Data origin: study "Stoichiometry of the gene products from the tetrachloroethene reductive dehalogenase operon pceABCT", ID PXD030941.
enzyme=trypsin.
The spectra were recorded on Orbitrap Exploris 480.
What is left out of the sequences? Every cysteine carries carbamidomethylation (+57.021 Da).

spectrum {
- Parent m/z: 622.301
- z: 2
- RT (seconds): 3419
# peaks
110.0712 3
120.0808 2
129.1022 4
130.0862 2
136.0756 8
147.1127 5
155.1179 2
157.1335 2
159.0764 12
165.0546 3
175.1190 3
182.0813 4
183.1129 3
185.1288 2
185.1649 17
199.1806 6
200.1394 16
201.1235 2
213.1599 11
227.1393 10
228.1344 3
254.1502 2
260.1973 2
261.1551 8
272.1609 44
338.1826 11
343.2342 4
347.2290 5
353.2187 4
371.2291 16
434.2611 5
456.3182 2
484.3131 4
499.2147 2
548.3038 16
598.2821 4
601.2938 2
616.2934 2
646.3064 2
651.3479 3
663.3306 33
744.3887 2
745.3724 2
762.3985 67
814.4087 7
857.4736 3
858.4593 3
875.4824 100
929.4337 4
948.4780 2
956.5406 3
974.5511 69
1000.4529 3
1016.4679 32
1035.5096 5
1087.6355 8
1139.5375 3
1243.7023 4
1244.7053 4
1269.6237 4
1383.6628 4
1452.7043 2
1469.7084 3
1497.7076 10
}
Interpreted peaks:
- y1 +R, 175.12
- y2 +Y, 338.18
- y5 +VVD, 651.35
- y6 +Y, 814.41
- y7 +D, 929.43
- y8 +S, 1016.47
- b2 +NI, 228.13
- a2, 200.14
- imm. Y, 136.08
Best match: NISDYVVDYR
Chance of being right: 0.75
Next best: none of these (prob. 0.25)